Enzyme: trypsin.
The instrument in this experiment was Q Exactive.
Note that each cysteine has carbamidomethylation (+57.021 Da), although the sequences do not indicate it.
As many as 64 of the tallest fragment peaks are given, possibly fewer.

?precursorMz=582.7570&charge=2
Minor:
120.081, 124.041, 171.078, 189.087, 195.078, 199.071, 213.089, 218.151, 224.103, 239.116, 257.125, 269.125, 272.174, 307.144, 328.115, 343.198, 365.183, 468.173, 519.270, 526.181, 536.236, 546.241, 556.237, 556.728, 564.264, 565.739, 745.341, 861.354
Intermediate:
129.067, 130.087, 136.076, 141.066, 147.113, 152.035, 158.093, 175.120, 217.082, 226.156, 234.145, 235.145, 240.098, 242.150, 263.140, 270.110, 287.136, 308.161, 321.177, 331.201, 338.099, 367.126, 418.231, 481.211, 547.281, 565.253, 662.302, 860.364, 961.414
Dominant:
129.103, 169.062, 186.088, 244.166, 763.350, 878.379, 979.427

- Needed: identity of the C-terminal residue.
  K, lysine.

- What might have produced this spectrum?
  GQTDTDESSPK
Chance of being right: 99%

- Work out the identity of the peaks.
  {"129.103": "y1-H2O", "130.087": "y1-NH3", "147.113": "y1", "158.093": "a2", "169.062": "b2-NH3", "186.088": "b2", "189.087": "int(TD-CO)", "199.071": "int(TD-H2O)", "217.082": "int(TD)", "226.156": "y2-H2O", "244.166": "y2", "269.125": "b3-H2O", "270.110": "b3-NH3", "287.136": "b3", "331.201": "y3", "418.231": "y4", "481.211": "y9-H2O²⁺", "547.281": "y5", "662.302": "y6", "745.341": "y7-H2O", "763.350": "y7", "860.364": "y8-H2O", "861.354": "y8-NH3", "878.379": "y8", "961.414": "y9-H2O", "979.427": "y9"}

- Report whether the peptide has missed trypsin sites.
  None.

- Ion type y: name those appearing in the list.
  y1, y2, y3, y4, y5, y6, y7, y8 and y9.

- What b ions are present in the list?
  b2 and b3.

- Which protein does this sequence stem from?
  Cullin-associated NEDD8-dissociated protein 1 (CAND1, Q8L5Y6), residues 408 to 418 (other genes whose proteins hold it: 4).